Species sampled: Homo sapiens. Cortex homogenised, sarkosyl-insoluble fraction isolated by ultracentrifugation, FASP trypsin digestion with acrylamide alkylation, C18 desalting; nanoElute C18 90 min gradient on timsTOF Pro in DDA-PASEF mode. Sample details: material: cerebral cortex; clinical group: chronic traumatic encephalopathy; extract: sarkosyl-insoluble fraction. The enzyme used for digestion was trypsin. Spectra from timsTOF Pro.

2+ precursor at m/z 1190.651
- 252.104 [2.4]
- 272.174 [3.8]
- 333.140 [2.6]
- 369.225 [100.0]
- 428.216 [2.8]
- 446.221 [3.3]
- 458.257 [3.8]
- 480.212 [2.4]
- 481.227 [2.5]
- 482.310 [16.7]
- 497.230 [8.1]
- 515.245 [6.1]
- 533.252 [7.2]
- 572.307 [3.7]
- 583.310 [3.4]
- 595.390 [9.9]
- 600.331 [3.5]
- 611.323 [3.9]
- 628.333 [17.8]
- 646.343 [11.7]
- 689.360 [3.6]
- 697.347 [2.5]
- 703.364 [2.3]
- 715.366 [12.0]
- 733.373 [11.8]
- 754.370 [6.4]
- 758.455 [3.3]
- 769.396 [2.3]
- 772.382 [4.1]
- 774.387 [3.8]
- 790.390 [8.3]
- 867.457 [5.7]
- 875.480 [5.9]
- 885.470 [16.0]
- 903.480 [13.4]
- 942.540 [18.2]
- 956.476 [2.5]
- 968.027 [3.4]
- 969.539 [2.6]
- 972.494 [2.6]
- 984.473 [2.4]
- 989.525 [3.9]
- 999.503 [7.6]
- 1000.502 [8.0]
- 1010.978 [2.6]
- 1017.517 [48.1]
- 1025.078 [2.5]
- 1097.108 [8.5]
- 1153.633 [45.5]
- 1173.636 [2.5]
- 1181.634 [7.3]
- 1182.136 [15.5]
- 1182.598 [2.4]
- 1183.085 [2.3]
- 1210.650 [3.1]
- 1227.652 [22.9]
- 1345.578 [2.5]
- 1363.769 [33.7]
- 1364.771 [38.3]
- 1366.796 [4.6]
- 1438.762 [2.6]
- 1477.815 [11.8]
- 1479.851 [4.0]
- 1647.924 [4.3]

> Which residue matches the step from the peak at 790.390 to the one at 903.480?
Taking the difference yields 113.090, in agreement with leucine or isoleucine (L/I), residue mass 113.084.

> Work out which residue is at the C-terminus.
Arginine (R)

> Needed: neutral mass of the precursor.
Take the m/z, subtract 1.00728, multiply what remains by 2, and you get 2379.287 Da.

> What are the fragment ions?
272.174 y2 +PR, 369.225 y3 +P, 482.310 y4 +L, 595.390 y5 +L, 758.455 y6 +Y, 942.540 y8 +PS, 1153.633 y10 +PN, 1363.769 y12 +PL, 1477.815 y13 +N, 1647.924 y15 +GL, 968.027 y18 2+ +SIS, 333.140 b4, 446.221 b5 +L, 533.252 b6 +S, 646.343 b7 +I, 733.373 b8 +S, 790.390 b9 +G, 903.480 b10 +L, 1017.517 b11 +N, 1227.652 b13 +PL, 1438.762 b15 +PN, 428.216 b5-H2O, 515.245 b6-H2O, 628.333 b7-H2O, 715.366 b8-H2O, 772.382 b9-H2O, 885.470 b10-H2O, 999.503 b11-H2O, 1000.502 b11-NH3, 1210.650 b13-NH3, 875.480 a10, 989.525 a11, 1181.634 precursor-H2O 2+, 1182.136 precursor-NH3 2+, 1364.771 y12 13C

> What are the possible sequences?
  STSGLSISGLNPLPNPSYLLPPR - 0.99

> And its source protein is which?
Alpha-internexin (INA, Q16352), residues 408 to 430.

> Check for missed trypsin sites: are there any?
The peptide contains none.

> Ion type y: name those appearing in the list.
y2, y3, y4, y5, y6, y8, y10, y12, y13, y15 and y18.

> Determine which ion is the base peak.
That peak, m/z 369.225, is y3: the last 3 residues (PPR), charge 1+.